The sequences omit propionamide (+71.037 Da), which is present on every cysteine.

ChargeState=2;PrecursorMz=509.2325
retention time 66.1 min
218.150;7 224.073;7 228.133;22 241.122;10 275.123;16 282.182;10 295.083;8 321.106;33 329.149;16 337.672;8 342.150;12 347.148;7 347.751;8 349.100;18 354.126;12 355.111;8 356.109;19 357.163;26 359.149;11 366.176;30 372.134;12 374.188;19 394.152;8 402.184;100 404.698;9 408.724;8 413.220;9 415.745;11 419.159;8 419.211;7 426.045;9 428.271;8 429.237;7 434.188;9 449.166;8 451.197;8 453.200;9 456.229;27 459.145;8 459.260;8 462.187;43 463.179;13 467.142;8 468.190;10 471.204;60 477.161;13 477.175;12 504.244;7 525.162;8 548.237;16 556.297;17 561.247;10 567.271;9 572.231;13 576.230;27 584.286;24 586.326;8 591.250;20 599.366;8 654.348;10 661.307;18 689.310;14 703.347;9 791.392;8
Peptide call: VQCCLYF
Estimated confidence: 0.70
Neutral mass: 1016.450 Da
Ion assignments: 228.133 (b2); 329.149 (y2); 374.188 (a3); 402.184 (b3); 451.197 (int(CLY)); 462.187 (int(CCL)); 477.161 (int(QCC)); 576.230 (b4); 689.310 (b5)

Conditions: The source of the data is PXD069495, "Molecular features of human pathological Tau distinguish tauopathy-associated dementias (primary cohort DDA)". The sample derives from Homo sapiens. Sample conditions: material: cerebral cortex; clinical group: Alzheimer disease; extract: sarkosyl-insoluble fraction. Cleaved with trypsin. What were the spectra measured on? timsTOF Pro.